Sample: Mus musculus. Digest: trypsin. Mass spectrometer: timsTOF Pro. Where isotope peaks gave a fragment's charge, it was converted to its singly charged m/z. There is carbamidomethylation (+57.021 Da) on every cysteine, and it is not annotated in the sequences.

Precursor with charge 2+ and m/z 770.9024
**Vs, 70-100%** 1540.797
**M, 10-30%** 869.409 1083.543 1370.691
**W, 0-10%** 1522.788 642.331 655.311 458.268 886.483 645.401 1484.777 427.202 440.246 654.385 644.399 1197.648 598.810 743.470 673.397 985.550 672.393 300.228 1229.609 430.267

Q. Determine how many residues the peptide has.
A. The peptide has 13 residues.

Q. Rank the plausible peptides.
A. GISSLK(+86.04)VDVEDHR (0.90)

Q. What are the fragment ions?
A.
427.20	y3
655.31	y5
869.41	y7
1083.54	y8
598.81	y9(2+)
642.33	y10(2+)
1370.69	y11
458.27	b5
672.39	b6
886.48	b8
985.55	b9
1229.61	b11
440.25	b5-H2O
654.39	b6-H2O
430.27	a5
644.40	a6
1540.80	precursor